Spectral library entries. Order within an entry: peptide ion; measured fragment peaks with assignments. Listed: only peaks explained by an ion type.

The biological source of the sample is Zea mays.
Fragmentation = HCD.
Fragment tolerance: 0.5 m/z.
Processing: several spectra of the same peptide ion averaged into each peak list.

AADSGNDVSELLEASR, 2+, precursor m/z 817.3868
143.08 10 b2
175.16 16 y1
258.10 17 b3
262.24 12 y2
333.26 32 y3
462.34 30 y4
575.45 24 y5
576.44 9 y5 isotope
614.29 11 b7-17
631.33 14 b7
688.53 25 y6
730.52 11 b8
904.57 100 y8
905.65 39 y8 isotope
1003.70 39 y9
1004.64 15 y9 isotope
1118.62 31 y10
1119.77 11 y10 isotope
1232.67 14 y11
1289.64 26 y12
1290.70 12 y12 isotope
1376.79 13 y13
Certainty: 0.99

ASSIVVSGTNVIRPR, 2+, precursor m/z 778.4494
228.15 37 b3-18
341.24 38 b4-18
359.23 30 b4
411.34 9 y3-17
430.30 16 a5
458.30 27 b5
541.46 9 y4
557.46 5 b6
769.79 100 precursor-18^2
912.60 24 y8
913.65 7 y8 isotope
982.63 63 y9-17
983.65 18 y9-17 isotope
999.65 59 y9
1000.63 18 y9 isotope
1081.70 49 y10-17
1098.69 51 y10
1180.76 26 y11-17
1197.77 24 y11
1284.81 20 b13
1285.82 9 b13 isotope
1381.85 5 b14
Certainty: 0.99

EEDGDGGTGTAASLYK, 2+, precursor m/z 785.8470
129.28 75 y1-18
136.06 28 imm Y
147.18 34 y1
231.11 34 a2
241.07 57 b2-18
310.22 57 y2
356.21 44 b3-18
413.26 30 b4-18
423.31 22 y3
510.34 68 y4
581.47 39 y5
652.48 45 y6
753.48 37 y7
810.57 83 y8
911.59 26 y9
950.60 20 y10-18
968.59 22 y10
1007.57 22 y11-18
1025.59 100 y11
1026.56 33 y11 isotope
1197.71 26 y13
1312.75 26 y14
Certainty: 0.99

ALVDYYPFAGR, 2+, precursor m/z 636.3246
136.05 23 imm Y
157.15 61 a2 or y1-18
175.15 7 y1
185.15 52 b2
215.15 8 y2-17
284.21 7 b3
303.21 10 y3
399.34 7 b4
450.35 6 y4
530.35 10 y5-17
547.40 100 y5
548.38 17 y5 isotope
710.52 50 y6
711.50 13 y6 isotope
873.53 61 y7
874.54 18 y7 isotope
988.54 84 y8
989.56 30 y8 isotope
1087.62 36 y9
1088.62 16 y9 isotope
Certainty: 0.99

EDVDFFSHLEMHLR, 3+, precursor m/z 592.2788
175.11 44 y1
217.17 23 a2
245.12 31 b2
326.12 22 b3-18
425.33 22 y3
441.22 26 b4-18
468.24 54 y7^2
511.78 64 y8^2
556.41 39 y4
576.51 21 y9-18^2
585.50 97 y9^2
601.46 29 b10-18^2
659.12 72 y10^2
685.50 100 y5
686.52 36 y5 isotope
707.57 30 y11-18^2
716.61 88 y11^2
766.08 26 y12^2
798.52 96 y6
799.50 23 y6 isotope
935.57 41 y7
1022.59 55 y8
1023.60 20 y8 isotope
Certainty: 0.99